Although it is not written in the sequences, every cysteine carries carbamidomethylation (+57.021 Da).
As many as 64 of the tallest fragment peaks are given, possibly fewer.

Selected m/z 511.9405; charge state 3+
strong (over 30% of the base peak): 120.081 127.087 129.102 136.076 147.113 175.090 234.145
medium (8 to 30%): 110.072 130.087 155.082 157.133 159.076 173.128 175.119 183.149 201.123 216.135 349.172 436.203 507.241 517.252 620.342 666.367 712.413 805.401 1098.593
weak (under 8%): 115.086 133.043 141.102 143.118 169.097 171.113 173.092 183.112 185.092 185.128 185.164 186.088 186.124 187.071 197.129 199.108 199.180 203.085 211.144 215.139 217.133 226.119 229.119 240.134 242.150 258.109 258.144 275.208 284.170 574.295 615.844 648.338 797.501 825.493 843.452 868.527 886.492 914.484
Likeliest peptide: AMTGRIVGGALASDSK
Conf.: 0.99
Calculated mass: 1532.7981 Da | Precursor mass error: +1.0 ppm
Fragment matches: 129.102 (y1-H2O) | 130.087 (y1-NH3) | 147.113 (y1) | 175.090 (y3^2) | 186.088 (int(GGA)) | 203.085 (b2) | 216.135 (y2-H2O) | 234.145 (y2) | 242.150 (int(GAL)) | 349.172 (y3) | 436.203 (y4) | 507.241 (y5) | 517.252 (b5) | 615.844 (y13^2) | 666.367 (y14^2) | 805.401 (y9) | 843.452 (b9) | 886.492 (a10) | 914.484 (b10)

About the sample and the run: Sample details: run type: standard. Which fragmentation method? HCD. These are synthetic peptides, not a digest.